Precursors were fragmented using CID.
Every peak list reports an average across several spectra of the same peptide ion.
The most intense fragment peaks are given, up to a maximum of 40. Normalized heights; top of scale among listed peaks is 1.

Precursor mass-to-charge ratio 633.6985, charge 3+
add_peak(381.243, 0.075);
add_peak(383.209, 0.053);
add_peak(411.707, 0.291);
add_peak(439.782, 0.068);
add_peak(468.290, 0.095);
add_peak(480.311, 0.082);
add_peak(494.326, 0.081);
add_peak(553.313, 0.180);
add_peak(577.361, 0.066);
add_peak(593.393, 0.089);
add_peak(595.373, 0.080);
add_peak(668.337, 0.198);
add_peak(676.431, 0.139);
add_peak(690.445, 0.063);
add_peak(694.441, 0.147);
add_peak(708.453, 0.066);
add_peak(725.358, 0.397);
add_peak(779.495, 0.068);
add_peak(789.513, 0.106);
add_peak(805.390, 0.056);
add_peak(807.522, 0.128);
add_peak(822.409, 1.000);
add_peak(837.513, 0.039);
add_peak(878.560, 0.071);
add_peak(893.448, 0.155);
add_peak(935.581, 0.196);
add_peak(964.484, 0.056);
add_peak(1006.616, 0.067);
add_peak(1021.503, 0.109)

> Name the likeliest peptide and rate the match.
VPAVLLTLAGAAPGN[Deamidated]GIAHR
Conf.: high
Alternative assignments: none in contention

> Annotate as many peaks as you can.
381.243: PAVL internal
383.209: y3
411.707: y8²⁺
480.311: b5
494.326: PAVLL internal
553.313: y5
593.393: b6
595.373: PAVLLT internal
668.337: y6
676.431: b7-H2O
694.441: b7
725.358: y7
789.513: b8-H2O
805.390: y8-NH3
807.522: b8
822.409: y8
878.560: b9
893.448: y9
935.581: b10
964.484: y10
1006.616: b11
1021.503: y11